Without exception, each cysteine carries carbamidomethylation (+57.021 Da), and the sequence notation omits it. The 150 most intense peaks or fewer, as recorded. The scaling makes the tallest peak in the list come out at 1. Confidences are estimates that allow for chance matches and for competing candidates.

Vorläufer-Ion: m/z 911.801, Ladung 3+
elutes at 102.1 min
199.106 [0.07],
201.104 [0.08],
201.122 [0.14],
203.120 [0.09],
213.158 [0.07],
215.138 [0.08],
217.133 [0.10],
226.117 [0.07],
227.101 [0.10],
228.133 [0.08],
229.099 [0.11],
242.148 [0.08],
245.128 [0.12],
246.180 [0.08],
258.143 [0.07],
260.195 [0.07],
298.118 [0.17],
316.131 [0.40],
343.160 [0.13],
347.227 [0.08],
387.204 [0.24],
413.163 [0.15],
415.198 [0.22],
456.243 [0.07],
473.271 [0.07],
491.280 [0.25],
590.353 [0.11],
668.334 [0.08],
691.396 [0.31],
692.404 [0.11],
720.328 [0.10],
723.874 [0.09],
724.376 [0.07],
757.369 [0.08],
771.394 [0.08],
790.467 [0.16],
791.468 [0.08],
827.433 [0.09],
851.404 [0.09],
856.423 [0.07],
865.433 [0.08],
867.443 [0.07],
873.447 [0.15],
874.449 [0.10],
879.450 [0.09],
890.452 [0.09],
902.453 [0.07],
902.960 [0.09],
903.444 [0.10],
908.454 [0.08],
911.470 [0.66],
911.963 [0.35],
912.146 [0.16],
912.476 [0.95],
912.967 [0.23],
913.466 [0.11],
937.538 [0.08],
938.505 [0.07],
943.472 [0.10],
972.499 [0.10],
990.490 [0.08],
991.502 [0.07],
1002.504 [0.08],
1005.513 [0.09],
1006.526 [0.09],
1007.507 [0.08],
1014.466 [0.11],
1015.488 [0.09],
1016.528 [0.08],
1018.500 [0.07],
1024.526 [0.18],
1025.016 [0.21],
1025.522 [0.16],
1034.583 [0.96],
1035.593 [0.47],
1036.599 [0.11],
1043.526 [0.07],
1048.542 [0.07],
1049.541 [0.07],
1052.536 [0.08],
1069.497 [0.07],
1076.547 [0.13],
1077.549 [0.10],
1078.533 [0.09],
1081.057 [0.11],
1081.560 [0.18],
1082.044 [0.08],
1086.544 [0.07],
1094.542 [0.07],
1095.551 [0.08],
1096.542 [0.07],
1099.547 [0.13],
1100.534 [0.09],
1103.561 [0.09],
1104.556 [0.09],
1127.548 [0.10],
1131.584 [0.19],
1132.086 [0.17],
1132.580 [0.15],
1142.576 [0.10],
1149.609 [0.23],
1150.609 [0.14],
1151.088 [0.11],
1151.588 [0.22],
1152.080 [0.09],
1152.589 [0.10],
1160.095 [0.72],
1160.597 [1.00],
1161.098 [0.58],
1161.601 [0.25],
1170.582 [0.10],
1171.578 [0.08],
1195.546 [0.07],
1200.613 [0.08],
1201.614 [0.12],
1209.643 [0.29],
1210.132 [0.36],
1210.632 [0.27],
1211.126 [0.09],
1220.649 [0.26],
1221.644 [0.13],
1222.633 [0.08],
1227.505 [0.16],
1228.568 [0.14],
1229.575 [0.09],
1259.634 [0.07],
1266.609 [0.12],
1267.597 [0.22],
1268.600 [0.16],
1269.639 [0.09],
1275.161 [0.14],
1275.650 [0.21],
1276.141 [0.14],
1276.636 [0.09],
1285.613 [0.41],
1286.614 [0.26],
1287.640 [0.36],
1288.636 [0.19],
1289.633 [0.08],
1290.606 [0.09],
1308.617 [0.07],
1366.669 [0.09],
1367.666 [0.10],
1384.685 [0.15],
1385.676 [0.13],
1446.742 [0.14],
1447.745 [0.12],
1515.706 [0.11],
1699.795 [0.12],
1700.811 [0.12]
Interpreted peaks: 199.106: int. PE-CO, 201.104: int. PM-CO, 201.122: int. VT, 215.138: int. TL, 217.133: int. PF-CO, 227.101: int. PE, 229.099: int. PM, 245.128: int. PF, 246.180: y2, 258.143: int. VGT, 298.118: b3-H2O, 316.131: b3, 347.227: y3, 387.204: a4, 413.163: int. PEAD, 415.198: b4, 473.271: y5-H2O, 491.280: y5, 590.353: y6, 668.334: b7-H2O, 691.396: y7, 692.404: y7 isotope, 723.874: y14^2, 724.376: y14^2 isotope, 757.369: b14^2, 790.467: y8, 791.468: y8 isotope, 856.423: y17-NH3^2, 937.538: y9, 1005.513: b9, 1024.526: y19^2, 1034.583: y10, 1035.593: y10 isotope, 1036.599: y10 2nd isotope, 1076.547: b10, 1077.549: b10 isotope, 1081.057: y20^2, 1081.560: y20^2 isotope, 1131.584: y21^2, 1132.086: y21^2 isotope, 1132.580: y21^2 2nd isotope, 1149.609: y11, 1150.609: y11 isotope, 1151.088: y22-H2O^2, 1151.588: y22-NH3^2, 1160.095: y22^2, 1160.597: y22^2 isotope, 1161.098: y22^2 2nd isotope, 1161.601: y22^2 3rd isotope, 1200.613: y23-H2O^2, 1209.643: y23^2, 1220.649: y12, 1221.644: y12 isotope, 1269.639: b12-H2O, 1275.161: y24^2, 1285.613: b25-NH3^2, 1287.640: b12, 1288.636: b12 isotope, 1289.633: b12 2nd isotope, 1366.669: b13-H2O, 1367.666: b13-NH3, 1384.685: b13, 1446.742: y14, 1447.745: y14 isotope, 1699.795: b16, 1700.811: b16 isotope
Top candidate: SPMVGTLYRAPNPEADPFVTVGSTVK
Match probability: 0.99
PTMs: none; Chemical formula: C122H193N31O38S; Bond coverage: 20 of 25; Precursor neutral mass: 2732.381 Da; Order not fixed by the main ion series: S1-P2, Y8-R9, P11-N12, G22-S23, V25-K26

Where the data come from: For digestion, trypsin was used. Note that the data were acquired on Q Exactive Plus with HCD fragmentation.